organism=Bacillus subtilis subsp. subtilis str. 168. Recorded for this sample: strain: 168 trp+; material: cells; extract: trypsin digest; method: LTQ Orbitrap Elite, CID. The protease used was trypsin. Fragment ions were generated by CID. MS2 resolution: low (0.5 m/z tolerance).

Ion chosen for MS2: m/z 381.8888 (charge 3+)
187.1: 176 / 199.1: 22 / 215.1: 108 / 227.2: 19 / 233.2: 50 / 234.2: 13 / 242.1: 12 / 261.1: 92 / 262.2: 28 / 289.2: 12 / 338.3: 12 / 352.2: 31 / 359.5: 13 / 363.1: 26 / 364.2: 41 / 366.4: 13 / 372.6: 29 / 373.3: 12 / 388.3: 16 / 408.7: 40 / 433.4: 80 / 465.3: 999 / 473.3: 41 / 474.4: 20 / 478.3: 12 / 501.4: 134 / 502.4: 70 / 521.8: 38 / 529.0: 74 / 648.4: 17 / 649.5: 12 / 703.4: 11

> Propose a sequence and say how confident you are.
- TILIHDIYR (confidence 99%)

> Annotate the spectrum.
465.3 y_7^2+; 187.1 a_2; 215.1 b_2; 408.7 y_6^2+; 521.8 y_8^2+; 352.2 y_5^2+

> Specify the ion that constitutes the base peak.
m/z 465.3 represents y_7^2+, namely the last 7 residues (LIHDIYR), charge 2+.

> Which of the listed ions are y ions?
y5, y6, y7 and y8.

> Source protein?
Peptidoglycan-N-acetylmuramic acid deacetylase PdaC (pdaC, O34798), residues 423 to 431.

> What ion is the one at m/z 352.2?
The ion y_5^2+ gives the peak at m/z 352.2; it corresponds to the last 5 residues (HDIYR), charge 2+.